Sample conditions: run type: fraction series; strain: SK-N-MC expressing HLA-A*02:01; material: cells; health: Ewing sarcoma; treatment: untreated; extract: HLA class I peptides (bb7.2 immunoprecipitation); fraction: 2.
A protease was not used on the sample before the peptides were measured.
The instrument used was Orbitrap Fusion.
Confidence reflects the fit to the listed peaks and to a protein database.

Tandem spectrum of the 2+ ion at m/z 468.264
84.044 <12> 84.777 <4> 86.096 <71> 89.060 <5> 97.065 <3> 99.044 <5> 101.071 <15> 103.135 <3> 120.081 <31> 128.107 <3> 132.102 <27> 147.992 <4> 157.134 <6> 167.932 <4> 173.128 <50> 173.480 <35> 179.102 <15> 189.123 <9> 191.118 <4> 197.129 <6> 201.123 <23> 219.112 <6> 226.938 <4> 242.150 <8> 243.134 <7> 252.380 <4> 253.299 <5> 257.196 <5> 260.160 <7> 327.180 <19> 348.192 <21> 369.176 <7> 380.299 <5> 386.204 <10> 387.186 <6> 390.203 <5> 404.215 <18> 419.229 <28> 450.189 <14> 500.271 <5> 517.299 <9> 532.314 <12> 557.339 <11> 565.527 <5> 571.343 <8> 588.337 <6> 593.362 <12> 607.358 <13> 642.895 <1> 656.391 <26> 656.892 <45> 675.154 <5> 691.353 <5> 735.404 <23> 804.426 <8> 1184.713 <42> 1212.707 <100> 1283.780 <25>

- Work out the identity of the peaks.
  * 84.044 = Q-NH3 immonium
* 86.096 = L/I immonium
* 101.071 = Q immonium
* 120.081 = F immonium
* 132.102 = y1
* 173.128 = a2
* 191.118 = internal FA-CO
* 201.123 = b2
* 219.112 = internal FA
* 242.150 = y2-H2O
* 243.134 = y2-NH3
* 260.160 = y2
* 348.192 = b3
* 386.204 = y4-H2O
* 387.186 = y4-NH3
* 404.215 = y4
* 419.229 = b4
* 500.271 = y5-NH3
* 517.299 = y5
* 532.314 = b5
* 588.337 = y6
* 735.404 = y7
* 804.426 = b8

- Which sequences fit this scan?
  {"SLFAIGSQL": "99%"}

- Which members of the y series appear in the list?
  y1, y2, y4, y5, y6 and y7.

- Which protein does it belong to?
  Trafficking protein particle complex subunit 4 (TRAPPC4, Q9Y296), residues 117 to 125.